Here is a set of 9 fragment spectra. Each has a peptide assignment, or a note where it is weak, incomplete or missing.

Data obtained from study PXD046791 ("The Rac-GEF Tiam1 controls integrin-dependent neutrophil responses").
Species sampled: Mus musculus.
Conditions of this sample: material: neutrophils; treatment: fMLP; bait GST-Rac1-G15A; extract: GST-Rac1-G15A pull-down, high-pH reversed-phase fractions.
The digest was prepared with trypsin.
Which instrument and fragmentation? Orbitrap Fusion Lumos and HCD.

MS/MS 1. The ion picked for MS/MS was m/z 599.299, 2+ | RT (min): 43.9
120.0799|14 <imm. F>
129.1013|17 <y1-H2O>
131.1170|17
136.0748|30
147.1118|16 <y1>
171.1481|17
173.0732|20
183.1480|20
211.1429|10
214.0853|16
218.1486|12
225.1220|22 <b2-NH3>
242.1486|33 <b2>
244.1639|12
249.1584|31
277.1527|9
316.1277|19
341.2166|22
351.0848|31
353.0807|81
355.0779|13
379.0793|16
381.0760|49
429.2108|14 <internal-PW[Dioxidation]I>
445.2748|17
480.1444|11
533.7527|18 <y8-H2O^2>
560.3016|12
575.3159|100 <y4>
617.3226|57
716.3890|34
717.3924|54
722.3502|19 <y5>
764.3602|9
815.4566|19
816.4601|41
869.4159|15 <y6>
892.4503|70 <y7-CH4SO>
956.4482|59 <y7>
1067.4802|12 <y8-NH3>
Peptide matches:
* IQSFM[Oxidation]PW[Dioxidation]IK | 85%
Molecular formula: C56H84N12O15S
From protein: Cathepsin G (Ctsg, P28293)
Residues: 231-239
Precursor neutral mass: 1196.583 Da

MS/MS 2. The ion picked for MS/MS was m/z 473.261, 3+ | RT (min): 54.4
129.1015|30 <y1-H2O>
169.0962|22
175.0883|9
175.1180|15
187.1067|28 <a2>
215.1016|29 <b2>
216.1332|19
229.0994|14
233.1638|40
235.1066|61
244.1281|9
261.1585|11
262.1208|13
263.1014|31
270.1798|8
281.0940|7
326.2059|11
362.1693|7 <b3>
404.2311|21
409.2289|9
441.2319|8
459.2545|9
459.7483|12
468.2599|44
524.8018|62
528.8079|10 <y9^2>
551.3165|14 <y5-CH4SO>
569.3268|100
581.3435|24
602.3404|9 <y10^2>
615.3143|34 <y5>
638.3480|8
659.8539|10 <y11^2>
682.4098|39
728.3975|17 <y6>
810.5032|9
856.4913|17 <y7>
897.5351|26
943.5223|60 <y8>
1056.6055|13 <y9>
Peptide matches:
* VDFLSKLPE[Dehydrated]M[Oxidation]LK | 85%
Molecular formula: C66H108N14O18S
From protein: Glutathione S-transferase class-mu 26 kDa isozyme (P08515)
Residues: 120-131
Precursor neutral mass: 1416.761 Da

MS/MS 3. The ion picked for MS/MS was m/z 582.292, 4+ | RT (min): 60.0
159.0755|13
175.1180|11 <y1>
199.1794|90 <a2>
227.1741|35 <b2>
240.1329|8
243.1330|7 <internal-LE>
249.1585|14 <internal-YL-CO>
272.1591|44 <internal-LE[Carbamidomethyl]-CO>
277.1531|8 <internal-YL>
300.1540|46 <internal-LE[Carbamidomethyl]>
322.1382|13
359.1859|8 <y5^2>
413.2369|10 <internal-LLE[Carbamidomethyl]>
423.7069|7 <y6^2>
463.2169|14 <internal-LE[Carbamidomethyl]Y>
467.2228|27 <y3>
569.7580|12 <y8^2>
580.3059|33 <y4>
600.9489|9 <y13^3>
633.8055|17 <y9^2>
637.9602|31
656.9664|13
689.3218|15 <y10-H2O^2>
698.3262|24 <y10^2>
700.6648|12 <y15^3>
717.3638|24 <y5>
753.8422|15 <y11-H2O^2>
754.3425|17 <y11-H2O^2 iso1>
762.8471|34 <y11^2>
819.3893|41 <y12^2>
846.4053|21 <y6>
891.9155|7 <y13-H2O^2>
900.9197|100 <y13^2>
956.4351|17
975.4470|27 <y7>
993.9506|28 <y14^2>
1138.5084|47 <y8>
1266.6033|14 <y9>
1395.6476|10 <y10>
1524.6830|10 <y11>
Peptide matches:
* LLLE[Carbamidomethyl]YLEEKYEEHLYER | 90%
Molecular formula: C107H160N24O34
From protein: Glutathione S-transferase class-mu 26 kDa isozyme (P08515)
Residues: 19-35
Precursor neutral mass: 2325.139 Da

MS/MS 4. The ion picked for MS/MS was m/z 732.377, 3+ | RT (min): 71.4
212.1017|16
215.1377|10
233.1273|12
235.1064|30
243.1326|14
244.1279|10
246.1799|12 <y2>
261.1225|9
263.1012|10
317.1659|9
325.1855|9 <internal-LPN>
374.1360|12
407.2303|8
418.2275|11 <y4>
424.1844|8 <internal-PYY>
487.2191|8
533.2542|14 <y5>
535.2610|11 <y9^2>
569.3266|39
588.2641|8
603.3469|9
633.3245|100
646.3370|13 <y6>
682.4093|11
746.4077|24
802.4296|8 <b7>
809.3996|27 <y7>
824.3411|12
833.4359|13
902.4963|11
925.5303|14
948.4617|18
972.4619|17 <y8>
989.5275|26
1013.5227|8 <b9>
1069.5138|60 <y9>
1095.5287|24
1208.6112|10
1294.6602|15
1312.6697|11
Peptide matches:
* FELGLELPNLPYYIDGDVK | 75%
Precursor neutral mass: 2194.109 Da

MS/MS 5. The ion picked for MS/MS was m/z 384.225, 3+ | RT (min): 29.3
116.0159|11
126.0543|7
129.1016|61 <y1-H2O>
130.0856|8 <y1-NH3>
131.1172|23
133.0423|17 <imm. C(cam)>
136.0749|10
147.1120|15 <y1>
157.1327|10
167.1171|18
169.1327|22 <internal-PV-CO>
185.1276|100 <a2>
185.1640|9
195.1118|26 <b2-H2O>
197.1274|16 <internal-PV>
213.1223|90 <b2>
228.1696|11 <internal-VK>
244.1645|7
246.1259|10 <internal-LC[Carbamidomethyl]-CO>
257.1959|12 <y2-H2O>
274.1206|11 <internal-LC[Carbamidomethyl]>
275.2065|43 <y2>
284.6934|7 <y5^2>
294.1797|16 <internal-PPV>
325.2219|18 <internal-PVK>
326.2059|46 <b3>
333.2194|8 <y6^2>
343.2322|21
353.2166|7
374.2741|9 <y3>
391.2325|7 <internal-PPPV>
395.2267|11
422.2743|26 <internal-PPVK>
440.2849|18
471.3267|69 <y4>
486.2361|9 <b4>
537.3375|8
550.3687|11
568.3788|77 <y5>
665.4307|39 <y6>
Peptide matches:
* [Acetyl]-AVLC[Carbamidomethyl]PPPVKK | 90%
Molecular formula: C53H91N13O13S
Precursor neutral mass: 1149.653 Da

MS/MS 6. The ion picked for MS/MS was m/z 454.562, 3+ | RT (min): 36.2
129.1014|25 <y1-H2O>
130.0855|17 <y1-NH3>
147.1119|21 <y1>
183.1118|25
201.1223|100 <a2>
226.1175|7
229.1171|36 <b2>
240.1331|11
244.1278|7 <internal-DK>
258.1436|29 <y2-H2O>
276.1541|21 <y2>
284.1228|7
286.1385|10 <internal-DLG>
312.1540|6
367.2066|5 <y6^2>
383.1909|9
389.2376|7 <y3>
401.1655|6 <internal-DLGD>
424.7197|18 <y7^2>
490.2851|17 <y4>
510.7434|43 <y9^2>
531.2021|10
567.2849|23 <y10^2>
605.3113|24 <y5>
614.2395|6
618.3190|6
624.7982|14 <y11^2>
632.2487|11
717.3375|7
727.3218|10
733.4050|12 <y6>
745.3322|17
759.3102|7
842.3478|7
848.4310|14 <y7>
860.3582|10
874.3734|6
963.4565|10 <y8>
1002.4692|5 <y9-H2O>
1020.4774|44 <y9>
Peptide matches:
* LDLGDDKDTIEK | 75%
Precursor neutral mass: 1360.664 Da

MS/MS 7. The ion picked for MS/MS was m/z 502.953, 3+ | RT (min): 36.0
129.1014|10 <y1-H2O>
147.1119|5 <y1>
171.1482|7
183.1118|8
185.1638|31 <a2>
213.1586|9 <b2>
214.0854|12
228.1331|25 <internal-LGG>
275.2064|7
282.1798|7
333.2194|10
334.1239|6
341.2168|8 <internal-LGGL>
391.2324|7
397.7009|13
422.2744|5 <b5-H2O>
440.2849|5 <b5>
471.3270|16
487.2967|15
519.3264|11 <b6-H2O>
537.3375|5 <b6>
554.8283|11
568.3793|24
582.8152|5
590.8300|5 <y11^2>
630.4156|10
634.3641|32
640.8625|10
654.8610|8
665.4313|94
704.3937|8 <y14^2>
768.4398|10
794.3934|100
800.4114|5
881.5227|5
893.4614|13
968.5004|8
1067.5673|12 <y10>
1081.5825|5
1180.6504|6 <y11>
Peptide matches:
* VLGGLPD[Dehydrated]VVTIQEGK | 55%
* VLGGLPDVVT[Dehydrated]IQEGK | 20%
* VLGGLPDVVTIQE[Dehydrated]GK | 10%
From protein: Myomesin-1 (Myom1, Q62234)
Residues: 1556-1570
Precursor neutral mass: 1505.837 Da

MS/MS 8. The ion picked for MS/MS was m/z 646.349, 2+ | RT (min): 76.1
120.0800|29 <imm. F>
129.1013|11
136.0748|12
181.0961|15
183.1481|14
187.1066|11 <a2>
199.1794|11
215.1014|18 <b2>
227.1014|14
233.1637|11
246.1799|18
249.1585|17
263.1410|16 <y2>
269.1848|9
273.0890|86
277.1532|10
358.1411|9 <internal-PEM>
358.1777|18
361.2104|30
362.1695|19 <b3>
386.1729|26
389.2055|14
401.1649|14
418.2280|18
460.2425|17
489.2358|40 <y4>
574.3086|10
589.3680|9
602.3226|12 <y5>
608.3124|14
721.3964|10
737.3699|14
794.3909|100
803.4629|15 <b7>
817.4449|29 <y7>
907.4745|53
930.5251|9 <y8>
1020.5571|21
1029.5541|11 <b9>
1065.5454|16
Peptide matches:
* VDFLSKLPEML | 99%
Molecular formula: C60H98N12O17S
From protein: Glutathione S-transferase class-mu 26 kDa isozyme (P08515)
Residues: 120-130
Precursor neutral mass: 1290.683 Da
Termini: one end was not made by the enzyme

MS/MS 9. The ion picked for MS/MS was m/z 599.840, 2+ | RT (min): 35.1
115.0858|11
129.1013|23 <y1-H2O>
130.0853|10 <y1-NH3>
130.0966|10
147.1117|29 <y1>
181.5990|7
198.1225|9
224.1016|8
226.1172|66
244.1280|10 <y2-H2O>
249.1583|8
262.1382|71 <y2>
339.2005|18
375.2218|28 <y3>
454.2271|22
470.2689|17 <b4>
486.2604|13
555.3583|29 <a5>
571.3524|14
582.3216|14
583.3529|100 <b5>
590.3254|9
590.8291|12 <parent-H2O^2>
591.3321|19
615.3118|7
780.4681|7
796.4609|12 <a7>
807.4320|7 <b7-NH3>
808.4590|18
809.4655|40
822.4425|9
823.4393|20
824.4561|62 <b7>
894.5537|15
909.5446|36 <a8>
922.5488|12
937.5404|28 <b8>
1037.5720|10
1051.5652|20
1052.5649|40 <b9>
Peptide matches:
* RIEAIP[Oxidation]QIDK | 75%
Precursor neutral mass: 1197.665 Da